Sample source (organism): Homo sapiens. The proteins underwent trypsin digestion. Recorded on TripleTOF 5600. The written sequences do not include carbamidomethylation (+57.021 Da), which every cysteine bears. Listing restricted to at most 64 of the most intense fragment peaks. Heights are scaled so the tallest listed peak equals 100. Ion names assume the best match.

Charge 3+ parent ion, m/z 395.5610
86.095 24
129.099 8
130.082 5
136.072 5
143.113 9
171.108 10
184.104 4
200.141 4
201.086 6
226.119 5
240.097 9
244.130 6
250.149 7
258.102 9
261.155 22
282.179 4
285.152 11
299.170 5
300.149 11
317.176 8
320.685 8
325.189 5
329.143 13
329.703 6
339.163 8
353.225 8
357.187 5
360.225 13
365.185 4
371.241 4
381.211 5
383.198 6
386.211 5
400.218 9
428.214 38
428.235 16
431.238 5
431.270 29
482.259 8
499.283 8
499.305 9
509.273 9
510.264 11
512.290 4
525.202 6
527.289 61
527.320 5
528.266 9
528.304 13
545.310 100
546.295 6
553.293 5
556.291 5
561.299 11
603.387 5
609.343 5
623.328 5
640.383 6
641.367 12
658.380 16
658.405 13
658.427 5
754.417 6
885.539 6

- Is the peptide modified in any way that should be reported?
  No.

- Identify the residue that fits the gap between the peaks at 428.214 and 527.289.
  The gap equals 99.075 and corresponds to valine (V), which has a residue mass of 99.068.

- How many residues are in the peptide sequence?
  11 amino acid residues.

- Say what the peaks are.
  - y5, 545.31
- b5, 527.29
- b4, 428.21
- y4, 431.27
- Imm-L/I, 86.10
- y2, 261.16
- y6, 658.38
- y3, 360.23
- y6-17, 641.37
- b5-17, 510.26
- a4, 400.22
- b5-18, 509.27
- b6, 640.38
- b7, 754.42
- y2-17, 244.13
- y6(2+), 329.70
- b6-17, 623.33

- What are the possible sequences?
  VAEQVLNAVNK (near certain, 98%)

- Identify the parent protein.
  Retinoid-inducible serine carboxypeptidase (SCPEP1, Q9HB40), residues 233 to 243.